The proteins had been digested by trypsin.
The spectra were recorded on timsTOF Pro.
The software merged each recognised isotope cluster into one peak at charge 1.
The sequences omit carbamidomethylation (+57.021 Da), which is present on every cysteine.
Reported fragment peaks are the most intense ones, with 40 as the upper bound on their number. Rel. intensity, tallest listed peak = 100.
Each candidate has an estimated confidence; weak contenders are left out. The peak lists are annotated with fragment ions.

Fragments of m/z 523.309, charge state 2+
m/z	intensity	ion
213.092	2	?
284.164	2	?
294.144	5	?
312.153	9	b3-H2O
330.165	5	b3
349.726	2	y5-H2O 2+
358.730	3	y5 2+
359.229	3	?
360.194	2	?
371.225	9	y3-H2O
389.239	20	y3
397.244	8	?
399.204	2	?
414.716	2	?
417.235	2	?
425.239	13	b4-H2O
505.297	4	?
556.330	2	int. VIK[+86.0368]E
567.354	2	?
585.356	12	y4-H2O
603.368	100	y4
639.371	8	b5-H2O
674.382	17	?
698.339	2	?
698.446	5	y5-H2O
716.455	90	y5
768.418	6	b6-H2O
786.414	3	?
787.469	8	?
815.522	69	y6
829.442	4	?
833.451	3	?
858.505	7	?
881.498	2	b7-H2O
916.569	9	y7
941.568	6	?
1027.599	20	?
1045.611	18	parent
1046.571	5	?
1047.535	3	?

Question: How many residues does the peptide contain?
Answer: A total of 8 residues.

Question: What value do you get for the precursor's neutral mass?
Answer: Subtract 1.00728 from the m/z and multiply the result by 2: 1044.603 Da.

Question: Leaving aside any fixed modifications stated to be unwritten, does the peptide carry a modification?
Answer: Yes. What should be reported: hydroxyisobutyrylation on K5.

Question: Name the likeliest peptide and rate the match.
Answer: ETVIK[+86.0368]ELK
P(correct): 90%

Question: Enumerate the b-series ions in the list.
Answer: b3.